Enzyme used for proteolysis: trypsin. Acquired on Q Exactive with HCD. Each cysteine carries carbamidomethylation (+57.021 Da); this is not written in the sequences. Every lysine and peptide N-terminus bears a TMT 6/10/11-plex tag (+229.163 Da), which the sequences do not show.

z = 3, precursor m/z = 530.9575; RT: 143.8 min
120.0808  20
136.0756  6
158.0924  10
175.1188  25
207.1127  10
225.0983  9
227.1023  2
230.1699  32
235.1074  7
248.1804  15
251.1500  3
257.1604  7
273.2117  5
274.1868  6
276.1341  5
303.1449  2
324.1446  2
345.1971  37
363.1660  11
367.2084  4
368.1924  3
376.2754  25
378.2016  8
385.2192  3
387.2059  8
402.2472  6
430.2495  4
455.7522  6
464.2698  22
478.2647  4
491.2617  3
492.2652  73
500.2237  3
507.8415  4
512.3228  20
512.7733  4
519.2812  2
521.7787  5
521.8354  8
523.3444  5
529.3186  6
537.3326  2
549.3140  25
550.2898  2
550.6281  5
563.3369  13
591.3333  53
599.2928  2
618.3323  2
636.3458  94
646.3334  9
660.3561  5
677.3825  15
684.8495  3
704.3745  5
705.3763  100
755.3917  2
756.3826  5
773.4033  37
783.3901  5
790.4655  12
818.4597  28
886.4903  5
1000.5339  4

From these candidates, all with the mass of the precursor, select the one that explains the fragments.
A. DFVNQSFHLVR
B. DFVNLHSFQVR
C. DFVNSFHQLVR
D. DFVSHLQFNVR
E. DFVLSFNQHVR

B, that is, DFVNLHSFQVR. Per candidate, the matched b and y ions number 8 for A, 16 for B, 8 for C, 6 for D and 6 for E.

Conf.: 99%
Fragment ions: 175.1188 = y1 | 274.1868 = y2 | 402.2472 = y3 | 549.3140 = y4 | 636.3458 = y5 | 773.4033 = y6 | 387.2059 = y6 2+ | 886.4903 = y7 | 1000.5339 = y8 | 345.1971 = b1 | 492.2652 = b2 | 591.3333 = b3 | 705.3763 = b4 | 818.4597 = b5 | 478.2647 = b6 2+ | 521.7787 = b7 2+ | 158.0924 = y1-NH3 | 257.1604 = y2-NH3 | 385.2192 = y3-NH3 | 618.3323 = y5-H2O | 755.3917 = y6-H2O | 756.3826 = y6-NH3 | 378.2016 = y6-H2O 2+ | 512.7733 = b7-H2O 2+ | 464.2698 = a2 | 563.3369 = a3 | 677.3825 = a4 | 790.4655 = a5 | 207.1127 = internal SF-CO | 225.0983 = internal HS | 235.1074 = internal SF | 251.1500 = internal LH | 276.1341 = internal FQ | 363.1660 = internal SFQ | 500.2237 = internal HSFQ | 120.0808 = imm. F | 230.1699 = whole tag